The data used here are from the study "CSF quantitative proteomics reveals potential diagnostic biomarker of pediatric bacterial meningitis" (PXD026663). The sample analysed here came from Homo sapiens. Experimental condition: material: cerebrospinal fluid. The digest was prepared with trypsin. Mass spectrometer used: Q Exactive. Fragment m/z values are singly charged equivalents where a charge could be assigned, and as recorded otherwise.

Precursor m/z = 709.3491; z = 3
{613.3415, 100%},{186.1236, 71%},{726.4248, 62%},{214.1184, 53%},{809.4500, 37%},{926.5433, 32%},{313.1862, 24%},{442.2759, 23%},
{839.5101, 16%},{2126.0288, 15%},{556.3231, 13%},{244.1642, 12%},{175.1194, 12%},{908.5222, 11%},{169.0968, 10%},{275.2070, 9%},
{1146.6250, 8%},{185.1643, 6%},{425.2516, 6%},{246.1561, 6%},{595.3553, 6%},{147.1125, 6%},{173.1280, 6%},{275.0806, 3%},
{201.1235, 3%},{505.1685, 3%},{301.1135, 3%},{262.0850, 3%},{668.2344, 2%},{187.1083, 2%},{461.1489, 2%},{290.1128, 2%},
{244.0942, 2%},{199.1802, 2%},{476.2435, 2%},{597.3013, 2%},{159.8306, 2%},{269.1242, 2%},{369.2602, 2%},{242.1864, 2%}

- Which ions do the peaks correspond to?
  * 613.3415 = y_6
* 186.1236 = a_2
* 726.4248 = y_7
* 214.1184 = b_2
* 926.5433 = y_9
* 313.1862 = b_3
* 442.2759 = y_4
* 839.5101 = y_8
* 2126.0288 = precursor
* 556.3231 = y_5
* 175.1194 = y_1
* 908.5222 = y_9-H2O
* 1146.6250 = y_11
* 425.2516 = y_4-NH3
* 246.1561 = y_2
* 173.1280 = int(SL-CO)
* 275.0806 = int(C(+57.02)N)
* 201.1235 = int(SL)
* 505.1685 = int(TC(+57.02)NE)
* 301.1135 = int(NEG)
* 262.0850 = int(TC(+57.02))
* 244.0942 = int(NE)
* 269.1242 = int(GNP)

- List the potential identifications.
  NVVYTC(+57.02)NEGYSLIGNPVAR 99%

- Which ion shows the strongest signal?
  That's y_6 at m/z 613.3415, in other words the last 6 residues (GNPVAR), charge 1+.

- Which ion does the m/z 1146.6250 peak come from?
  m/z 1146.6250 is labelled y_11, which refers to the last 11 residues (GYSLIGNPVAR), charge 1+.

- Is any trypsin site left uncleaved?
  Count: 0.

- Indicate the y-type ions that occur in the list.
  y1, y2, y4, y5, y6, y7, y8, y9 and y11.